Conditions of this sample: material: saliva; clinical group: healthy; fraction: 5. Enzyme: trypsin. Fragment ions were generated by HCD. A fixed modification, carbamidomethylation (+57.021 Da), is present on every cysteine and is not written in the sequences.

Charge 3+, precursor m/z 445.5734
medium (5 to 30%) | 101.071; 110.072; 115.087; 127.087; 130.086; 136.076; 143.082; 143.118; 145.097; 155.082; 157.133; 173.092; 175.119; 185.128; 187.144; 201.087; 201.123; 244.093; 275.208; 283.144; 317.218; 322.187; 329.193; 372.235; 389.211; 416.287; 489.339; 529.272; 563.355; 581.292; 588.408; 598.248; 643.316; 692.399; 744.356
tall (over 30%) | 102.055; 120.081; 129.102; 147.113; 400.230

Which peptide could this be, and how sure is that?
- RTAAENEFVGLK | 99%

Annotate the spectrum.
imm. F = 120.081 | y1-H2O = 129.102 | b4 = 400.230 | imm. E = 102.055 | y1 = 147.113 | y3 = 317.218 | y4 = 416.287 | internal TA = 173.092 | internal TA-CO = 145.097 | b5 = 529.272 | y1-NH3 = 130.086 | b3 = 329.193 | b6 = 643.316 | internal TA-H2O = 155.082 | y5 = 563.355 | y11-NH3^2 = 581.292 | internal AE = 201.087 | a4 = 372.235 | internal EN = 244.093 | internal AA = 143.082 | internal AA-CO = 115.087 | y6 = 692.399

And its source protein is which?
Keratin, type II cytoskeletal 2 oral (KRT76, Q01546), residues 280 to 291.